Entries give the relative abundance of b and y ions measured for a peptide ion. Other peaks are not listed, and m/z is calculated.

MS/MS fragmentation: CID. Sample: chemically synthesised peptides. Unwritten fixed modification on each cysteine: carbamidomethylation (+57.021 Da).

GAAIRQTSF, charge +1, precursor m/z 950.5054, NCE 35
| 313.187 | 94 | = b4,
| 354.166 | 6 | = y3,
| 469.288 | 999 | = b5,
| 482.225 | 76 | = y4,
| 597.347 | 239 | = b6,
| 638.326 | 247 | = y5,
| 698.394 | 190 | = b7,
| 751.410 | 167 | = y6,
| 785.426 | 602 | = b8,
| 822.447 | 116 | = y7,
| 893.484 | 41 | = y8

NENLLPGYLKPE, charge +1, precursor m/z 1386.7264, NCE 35
| 471.220 | 35 | = b4,
| 486.292 | 9 | = y4,
| 584.304 | 70 | = b5,
| 649.356 | 20 | = y5,
| 681.357 | 14 | = b6,
| 706.377 | 12 | = y6,
| 738.378 | 12 | = b7,
| 803.430 | 999 | = y7,
| 901.441 | 159 | = b8,
| 916.514 | 131 | = y8,
| 1014.525 | 277 | = b9,
| 1029.598 | 45 | = y9,
| 1142.620 | 113 | = b10,
| 1143.641 | 244 | = y10,
| 1239.673 | 86 | = b11,
| 1272.683 | 38 | = y11

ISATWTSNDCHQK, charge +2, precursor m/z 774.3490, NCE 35
| 272.160 | 114 | = b3,
| 275.171 | 55 | = y2,
| 373.208 | 58 | = b4,
| 401.169 | 37 | = y6++,
| 412.230 | 78 | = y3,
| 444.685 | 33 | = y7++,
| 495.209 | 40 | = y8++,
| 559.287 | 64 | = b5,
| 572.261 | 241 | = y4,
| 588.249 | 224 | = y9++,
| 637.267 | 59 | = b11++,
| 638.772 | 487 | = y10++,
| 660.335 | 108 | = b6,
| 674.291 | 600 | = y11++,
| 687.288 | 135 | = y5,
| 701.296 | 121 | = b12++,
| 717.807 | 538 | = y12++,
| 747.367 | 89 | = b7,
| 801.331 | 213 | = y6,
| 861.410 | 30 | = b8,
| 888.363 | 641 | = y7,
| 976.437 | 145 | = b9,
| 989.411 | 999 | = y8,
| 1136.468 | 15 | = b10,
| 1175.490 | 378 | = y9,
| 1273.527 | 123 | = b11,
| 1276.537 | 62 | = y10,
| 1347.575 | 24 | = y11,
| 1401.585 | 56 | = b12,
| 1434.607 | 6 | = y12

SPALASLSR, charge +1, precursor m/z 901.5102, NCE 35
| 256.129 | 19 | = b3,
| 262.151 | 4 | = y2,
| 369.213 | 80 | = b4,
| 375.235 | 153 | = y3,
| 440.250 | 87 | = b5,
| 462.267 | 40 | = y4,
| 527.282 | 999 | = b6,
| 533.304 | 31 | = y5,
| 640.366 | 67 | = b7,
| 646.388 | 48 | = y6,
| 717.425 | 93 | = y7,
| 727.398 | 85 | = b8,
| 814.478 | 33 | = y8

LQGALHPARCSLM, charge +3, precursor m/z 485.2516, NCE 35
| 150.058 | 4 | = y1,
| 242.150 | 72 | = b2,
| 263.142 | 2 | = y2,
| 299.171 | 4 | = b3,
| 310.679 | 11 | = b6++,
| 350.174 | 1 | = y3,
| 359.206 | 3 | = b7++,
| 369.175 | 4 | = y6++,
| 370.208 | 5 | = b4,
| 417.702 | 67 | = y7++,
| 472.775 | 8 | = b9++,
| 510.205 | 1 | = y4,
| 542.773 | 11 | = y9++,
| 552.790 | 3 | = b10++,
| 578.292 | 10 | = y10++,
| 596.306 | 11 | = b11++,
| 606.802 | 999 | = y11++,
| 620.352 | 17 | = b6,
| 652.848 | 29 | = b12++,
| 666.306 | 2 | = y5,
| 670.832 | 108 | = y12++,
| 717.404 | 1 | = b7,
| 737.343 | 2 | = y6,
| 788.441 | 1 | = b8,
| 834.396 | 31 | = y7,
| 971.455 | 2 | = y8,
| 1084.539 | 1 | = y9,
| 1191.605 | 1 | = b11

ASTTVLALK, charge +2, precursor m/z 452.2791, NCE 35
| 147.113 | 144 | = y1,
| 159.076 | 198 | = b2,
| 260.124 | 171 | = b3,
| 260.197 | 171 | = y2,
| 272.197 | 20 | = y5++,
| 322.721 | 46 | = y6++,
| 331.234 | 248 | = y3,
| 361.172 | 119 | = b4,
| 373.245 | 450 | = y7++,
| 416.761 | 110 | = y8++,
| 460.240 | 108 | = b5,
| 543.386 | 358 | = y5,
| 573.324 | 203 | = b6,
| 644.361 | 664 | = b7,
| 644.434 | 664 | = y6,
| 745.482 | 999 | = y7,
| 757.445 | 163 | = b8,
| 832.514 | 64 | = y8